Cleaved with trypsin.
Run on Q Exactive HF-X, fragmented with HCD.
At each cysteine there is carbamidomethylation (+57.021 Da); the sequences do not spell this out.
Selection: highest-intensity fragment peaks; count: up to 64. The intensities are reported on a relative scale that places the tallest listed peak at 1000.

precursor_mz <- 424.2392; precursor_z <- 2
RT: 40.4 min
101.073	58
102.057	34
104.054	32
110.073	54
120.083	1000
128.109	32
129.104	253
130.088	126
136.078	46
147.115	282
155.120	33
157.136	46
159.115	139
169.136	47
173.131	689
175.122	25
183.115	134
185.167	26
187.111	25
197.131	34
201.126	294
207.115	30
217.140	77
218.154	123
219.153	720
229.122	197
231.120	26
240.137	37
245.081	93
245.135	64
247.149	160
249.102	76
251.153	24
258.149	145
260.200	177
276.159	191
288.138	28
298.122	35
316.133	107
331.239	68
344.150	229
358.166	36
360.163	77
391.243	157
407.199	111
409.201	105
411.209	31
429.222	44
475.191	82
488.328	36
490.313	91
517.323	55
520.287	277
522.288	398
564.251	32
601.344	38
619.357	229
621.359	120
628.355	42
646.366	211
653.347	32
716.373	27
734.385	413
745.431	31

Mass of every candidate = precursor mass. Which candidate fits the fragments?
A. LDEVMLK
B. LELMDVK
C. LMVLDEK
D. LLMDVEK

LDEVMLK (A).

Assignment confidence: high, 99%
Fragment ions: y1 at 147.115; y2 at 260.200; y3 at 391.243; y4 at 490.313; y5 at 619.357; y6 at 734.385; b2 at 229.122; b3 at 358.166; y1-H2O at 129.104; y1-NH3 at 130.088; y5-H2O at 601.344; y6-H2O at 716.373; a2 at 201.126; DEV internal at 344.150; EVM internal at 360.163; DEVM internal at 475.191; immonium E at 102.057; immonium M at 104.054